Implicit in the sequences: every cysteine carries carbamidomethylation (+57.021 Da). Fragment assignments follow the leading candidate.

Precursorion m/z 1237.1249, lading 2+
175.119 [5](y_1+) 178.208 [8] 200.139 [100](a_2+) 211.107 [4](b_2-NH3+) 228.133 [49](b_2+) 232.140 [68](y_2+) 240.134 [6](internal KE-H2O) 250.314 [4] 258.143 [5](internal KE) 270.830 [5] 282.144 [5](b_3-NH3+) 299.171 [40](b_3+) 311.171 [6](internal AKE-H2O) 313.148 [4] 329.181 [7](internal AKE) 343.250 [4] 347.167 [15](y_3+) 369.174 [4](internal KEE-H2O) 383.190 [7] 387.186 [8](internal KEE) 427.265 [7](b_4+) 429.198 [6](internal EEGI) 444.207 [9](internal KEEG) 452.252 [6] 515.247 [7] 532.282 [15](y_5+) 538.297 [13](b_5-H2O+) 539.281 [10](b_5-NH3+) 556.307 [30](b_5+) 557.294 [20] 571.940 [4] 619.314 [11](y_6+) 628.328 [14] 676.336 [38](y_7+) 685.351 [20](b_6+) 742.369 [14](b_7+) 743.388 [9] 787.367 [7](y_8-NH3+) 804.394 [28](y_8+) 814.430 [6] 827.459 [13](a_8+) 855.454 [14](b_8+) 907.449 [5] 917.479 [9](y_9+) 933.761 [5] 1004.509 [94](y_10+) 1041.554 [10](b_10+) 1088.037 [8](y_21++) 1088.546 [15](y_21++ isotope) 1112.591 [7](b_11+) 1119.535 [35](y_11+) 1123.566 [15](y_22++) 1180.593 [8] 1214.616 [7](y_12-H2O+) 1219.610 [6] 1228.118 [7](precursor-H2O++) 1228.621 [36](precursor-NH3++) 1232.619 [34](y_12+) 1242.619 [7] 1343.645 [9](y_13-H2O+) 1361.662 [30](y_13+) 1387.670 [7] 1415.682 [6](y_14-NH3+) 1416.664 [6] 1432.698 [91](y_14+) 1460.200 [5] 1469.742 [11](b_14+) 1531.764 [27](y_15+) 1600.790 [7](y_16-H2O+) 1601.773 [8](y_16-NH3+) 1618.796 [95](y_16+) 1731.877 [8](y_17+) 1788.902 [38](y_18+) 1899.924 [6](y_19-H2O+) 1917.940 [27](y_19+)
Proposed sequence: NIAKEEGISVAELDSIQGSGKDGR
Probability: 99%
Molecular formula: C102H173N31O40 | Precursor error: -4.2 ppm | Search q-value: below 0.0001 | Source protein: Dihydrolipoamide acetyltransferase component of pyruvate dehydrogenase complex (Fjoh_4988, A5F9X8) | Measured neutral mass: 2472.235 Da

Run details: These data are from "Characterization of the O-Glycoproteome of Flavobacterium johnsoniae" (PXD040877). Sample organism: Flavobacterium johnsoniae UW101. Experimental condition: strain: UW101; extract: SDS-PAGE gel bands, trypsin digest. Peptides were produced with trypsin as the protease. Instrument of acquisition: Orbitrap Fusion Lumos.